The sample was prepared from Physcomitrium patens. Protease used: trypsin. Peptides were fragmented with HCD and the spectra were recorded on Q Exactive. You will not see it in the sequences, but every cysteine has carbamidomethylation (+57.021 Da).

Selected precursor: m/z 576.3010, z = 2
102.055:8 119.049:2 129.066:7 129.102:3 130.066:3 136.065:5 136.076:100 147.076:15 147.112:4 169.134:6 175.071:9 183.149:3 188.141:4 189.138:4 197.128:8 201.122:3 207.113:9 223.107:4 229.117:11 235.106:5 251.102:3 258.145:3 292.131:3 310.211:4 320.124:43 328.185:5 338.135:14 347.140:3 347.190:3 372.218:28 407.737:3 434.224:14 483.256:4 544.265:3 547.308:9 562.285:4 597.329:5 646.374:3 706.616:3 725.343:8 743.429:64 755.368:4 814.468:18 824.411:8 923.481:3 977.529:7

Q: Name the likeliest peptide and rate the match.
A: LDVVYGTQEK
P(correct): 0.99

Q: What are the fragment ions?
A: 102.055 is E immonium, 129.102 is y1-H2O+, 136.076 is Y immonium, 147.112 is y1+, 201.122 is a2+, 229.117 is b2+, 258.145 is y2-H2O+, 328.185 is b3+, 562.285 is y5+, 725.343 is y6+, 824.411 is y7+, 923.481 is y8+

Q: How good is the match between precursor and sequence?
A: Against the calculated m/z of 576.3008, the error is +0.4 ppm.